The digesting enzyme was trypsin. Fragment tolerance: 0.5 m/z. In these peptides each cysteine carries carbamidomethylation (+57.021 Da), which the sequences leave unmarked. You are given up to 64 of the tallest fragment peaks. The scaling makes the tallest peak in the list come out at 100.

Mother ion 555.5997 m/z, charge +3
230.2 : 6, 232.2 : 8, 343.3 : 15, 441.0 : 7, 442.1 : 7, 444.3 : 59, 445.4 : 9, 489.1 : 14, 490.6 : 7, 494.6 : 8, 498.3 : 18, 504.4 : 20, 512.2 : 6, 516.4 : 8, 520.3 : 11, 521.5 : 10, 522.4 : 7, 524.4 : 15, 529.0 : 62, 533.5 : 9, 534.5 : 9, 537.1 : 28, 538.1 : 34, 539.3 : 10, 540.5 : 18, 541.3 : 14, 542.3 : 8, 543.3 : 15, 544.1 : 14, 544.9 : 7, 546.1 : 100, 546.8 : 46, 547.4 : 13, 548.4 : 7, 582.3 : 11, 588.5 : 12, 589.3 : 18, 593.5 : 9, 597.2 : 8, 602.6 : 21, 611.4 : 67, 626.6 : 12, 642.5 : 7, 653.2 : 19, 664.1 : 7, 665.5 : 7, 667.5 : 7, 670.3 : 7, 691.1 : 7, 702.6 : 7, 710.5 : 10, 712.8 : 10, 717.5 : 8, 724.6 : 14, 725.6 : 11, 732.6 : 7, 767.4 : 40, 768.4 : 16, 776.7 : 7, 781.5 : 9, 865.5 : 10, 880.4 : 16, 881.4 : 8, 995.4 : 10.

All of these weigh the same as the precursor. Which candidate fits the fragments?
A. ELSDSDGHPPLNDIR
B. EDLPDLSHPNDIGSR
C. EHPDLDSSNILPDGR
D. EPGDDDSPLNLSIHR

C
The matched b and y ions number 2 for A, 5 for B, 12 for C and 3 for D.

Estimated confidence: 0.99
Peak identities:
- y2, 232.2
- b8^2, 441.0
- y4, 444.3
- y4 13C, 445.4
- b9^2, 498.3
- b11^2, 611.4
- y12-H2O^2, 642.5
- y6, 670.3
- b13^2, 717.5
- b9, 995.4